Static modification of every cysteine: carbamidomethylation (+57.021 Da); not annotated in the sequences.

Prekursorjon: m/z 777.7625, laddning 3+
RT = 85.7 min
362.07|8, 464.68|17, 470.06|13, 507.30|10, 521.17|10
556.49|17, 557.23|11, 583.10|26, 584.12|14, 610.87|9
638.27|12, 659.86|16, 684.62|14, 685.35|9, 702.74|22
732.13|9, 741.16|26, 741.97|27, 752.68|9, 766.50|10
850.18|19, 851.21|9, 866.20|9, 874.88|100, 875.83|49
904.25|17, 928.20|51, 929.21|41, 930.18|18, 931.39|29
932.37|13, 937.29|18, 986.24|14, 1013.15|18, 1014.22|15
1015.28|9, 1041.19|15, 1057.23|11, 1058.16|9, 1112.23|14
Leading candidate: LQDILPGIINQLGPDNLDNLR
Match confidence: 90%
Molecular formula: C102H171N29O33
Error: +2.7 ppm
Neutral mass: 2330.266 Da
Fragment annotation: 1013.15: y9, 507.30: y9^2, 684.62: y12^2 +NQL, 741.16: y13^2 +I, 874.88: y16^2 +PGI, 931.39: y17^2 +L, 470.06: b4, 583.10: b5 +L, 850.18: b8 +PGI, 659.86: b12^2

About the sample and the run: Digestion enzyme: trypsin. How were the ions fragmented? By CID. Low-resolution MS/MS; allow 0.5 m/z on fragment masses.